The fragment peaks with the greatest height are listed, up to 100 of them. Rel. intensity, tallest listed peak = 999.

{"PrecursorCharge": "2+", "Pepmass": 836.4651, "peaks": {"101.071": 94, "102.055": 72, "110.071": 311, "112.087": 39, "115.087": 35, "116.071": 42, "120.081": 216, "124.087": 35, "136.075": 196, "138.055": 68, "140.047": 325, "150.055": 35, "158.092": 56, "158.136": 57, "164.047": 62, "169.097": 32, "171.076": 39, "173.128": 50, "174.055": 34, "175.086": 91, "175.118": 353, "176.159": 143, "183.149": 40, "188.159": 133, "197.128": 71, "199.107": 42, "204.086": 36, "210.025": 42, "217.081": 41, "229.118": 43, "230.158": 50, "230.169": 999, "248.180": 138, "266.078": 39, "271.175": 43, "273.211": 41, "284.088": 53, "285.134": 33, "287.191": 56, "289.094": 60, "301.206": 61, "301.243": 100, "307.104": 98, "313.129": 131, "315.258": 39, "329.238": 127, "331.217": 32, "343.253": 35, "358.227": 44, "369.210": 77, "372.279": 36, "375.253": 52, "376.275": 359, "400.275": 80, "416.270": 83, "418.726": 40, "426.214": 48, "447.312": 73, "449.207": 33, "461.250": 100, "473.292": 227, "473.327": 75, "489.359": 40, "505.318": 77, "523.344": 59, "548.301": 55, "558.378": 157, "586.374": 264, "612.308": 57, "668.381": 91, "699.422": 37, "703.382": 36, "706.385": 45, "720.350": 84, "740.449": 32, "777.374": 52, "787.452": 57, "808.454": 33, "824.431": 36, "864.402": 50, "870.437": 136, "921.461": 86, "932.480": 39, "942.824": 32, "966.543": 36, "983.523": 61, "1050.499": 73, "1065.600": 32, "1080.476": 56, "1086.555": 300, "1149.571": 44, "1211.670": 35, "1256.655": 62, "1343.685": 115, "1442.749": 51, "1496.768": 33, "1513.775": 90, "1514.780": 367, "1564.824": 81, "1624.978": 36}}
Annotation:
m/z 102.055: E immonium
m/z 112.087: R-NH3 immonium
m/z 158.092: y1-NH3
m/z 175.118: y1
m/z 230.169: cleaved tag
m/z 271.175: y2-NH3
m/z 301.243: a1
m/z 329.238: b1
m/z 416.270: b2
m/z 461.250: y3-NH3
m/z 473.292: b3
m/z 558.378: a4
m/z 586.374: b4
m/z 706.385: y5
m/z 740.449: b6
m/z 932.480: y7
m/z 966.543: b8
m/z 1086.555: y9
m/z 1256.655: y11
m/z 1343.685: y12
Potential peptides:
  [TMT6plex]-VSGLPGPEVEW[Trp->Kynurenin]LR - 90%
Modifications: a TMT 6/10/11-plex tag on the N-terminus and oxidation to kynurenine on W11; Chemical formula: C73[13C]4H123N18[15N]O22; Calculated mass: 1670.9195 Da; Precursor mass error: -2.3 ppm; Backbone bonds with an ion: 7 of 12; Protein's organism: Nematostella vectensis; Neutral mass: 1670.916 Da; Order taken from the database: P5-G6, P7-E8, V9-L12

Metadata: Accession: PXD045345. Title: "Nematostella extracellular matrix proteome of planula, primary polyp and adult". Organism(s): Nematostella vectensis. Recorded for this sample: material: decellularized mesoglea (extracellular matrix). Proteolytic enzyme: trypsin. Mass spectrometer used: Q Exactive.